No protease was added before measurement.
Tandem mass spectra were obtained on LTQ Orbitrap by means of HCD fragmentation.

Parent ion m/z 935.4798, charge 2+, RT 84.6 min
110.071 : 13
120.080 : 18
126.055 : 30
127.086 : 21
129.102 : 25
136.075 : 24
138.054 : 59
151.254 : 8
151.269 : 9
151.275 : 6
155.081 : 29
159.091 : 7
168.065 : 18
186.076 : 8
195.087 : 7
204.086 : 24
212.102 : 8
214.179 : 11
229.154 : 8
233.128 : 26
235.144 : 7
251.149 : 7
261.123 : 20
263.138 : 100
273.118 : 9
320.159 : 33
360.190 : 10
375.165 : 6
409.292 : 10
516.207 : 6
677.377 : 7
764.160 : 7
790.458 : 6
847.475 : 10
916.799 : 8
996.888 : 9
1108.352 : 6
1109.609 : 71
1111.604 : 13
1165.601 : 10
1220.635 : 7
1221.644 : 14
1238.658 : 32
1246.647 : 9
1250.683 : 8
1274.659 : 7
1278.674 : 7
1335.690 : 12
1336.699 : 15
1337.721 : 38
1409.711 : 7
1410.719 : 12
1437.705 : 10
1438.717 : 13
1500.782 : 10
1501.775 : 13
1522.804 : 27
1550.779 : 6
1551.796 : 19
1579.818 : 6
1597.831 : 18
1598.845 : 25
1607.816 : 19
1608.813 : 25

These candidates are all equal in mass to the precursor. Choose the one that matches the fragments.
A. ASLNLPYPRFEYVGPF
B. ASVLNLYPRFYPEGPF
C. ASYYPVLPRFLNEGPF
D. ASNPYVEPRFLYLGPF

(D)
Number of matched b and y ions: 4 for A, 4 for B, 4 for C and 11 for D.

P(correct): 99%
Labelled peaks:
  120.080 immonium F
  136.075 immonium Y
  263.138 y2
  273.118 b3
  320.159 y3
  360.190 internal PYV
  375.165 internal NPY
  516.207 b5-NH3
  677.377 internal PRFLY
  790.458 internal PRFLYL
  1109.609 y9
  1220.635 y10-H2O
  1238.658 y10
  1337.721 y11
  1409.711 a12
  1437.705 b12
  1438.717 b12 M+1
  1500.782 y12
  1501.775 y12 M+1
  1522.804 a13
  1550.779 b13
  1579.818 y13-H2O
  1597.831 y13
  1598.845 y13 M+1
  1607.816 b14
  1608.813 b14 M+1